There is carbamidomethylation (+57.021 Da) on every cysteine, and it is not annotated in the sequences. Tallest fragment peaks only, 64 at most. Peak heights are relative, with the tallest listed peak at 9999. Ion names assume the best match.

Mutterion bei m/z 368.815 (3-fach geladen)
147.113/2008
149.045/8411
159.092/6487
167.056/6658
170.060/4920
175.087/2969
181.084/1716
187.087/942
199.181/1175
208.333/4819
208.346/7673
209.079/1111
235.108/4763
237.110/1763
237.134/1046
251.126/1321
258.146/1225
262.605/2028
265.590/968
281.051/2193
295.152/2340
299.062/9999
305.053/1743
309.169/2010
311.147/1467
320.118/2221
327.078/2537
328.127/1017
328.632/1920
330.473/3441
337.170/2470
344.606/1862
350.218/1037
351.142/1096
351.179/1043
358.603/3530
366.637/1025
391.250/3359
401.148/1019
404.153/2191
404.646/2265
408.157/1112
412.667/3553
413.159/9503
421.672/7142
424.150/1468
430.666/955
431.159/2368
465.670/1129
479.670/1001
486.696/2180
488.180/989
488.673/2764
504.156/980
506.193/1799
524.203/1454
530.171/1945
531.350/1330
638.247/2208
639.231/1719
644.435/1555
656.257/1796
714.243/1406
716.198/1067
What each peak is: 147.113 (y1), 656.257 (y5), 328.632 (y5(2+)), 421.672 (y6(2+)), 330.473 (y7(3+)), 716.198 (b5), 258.146 (y2-H2O), 638.247 (y5-H2O), 639.231 (y5-NH3), 320.118 (y5-NH3(2+)), 412.667 (y6-H2O(2+)), 413.159 (y6-NH3(2+)), 486.696 (y7-NH3(2+)), 235.108 (a2), 159.092 (imm W)
Peptide candidates:
  DFWDNLEK and a calcium ion in place of two protons (+37.947 Da), position not fixed by the fragments | 90%
Protein match: Apolipoprotein A-I (Apoa1, Q00623)
Protein positions: 93-100
Protein's organism: Mus musculus

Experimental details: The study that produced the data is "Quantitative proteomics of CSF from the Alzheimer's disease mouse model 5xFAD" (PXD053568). The sample was sourced from Mus musculus. Experimental condition: material: cerebrospinal fluid. Peptides were produced with trypsin as the protease. MS2 spectra: HCD, acquired on Q Exactive HF.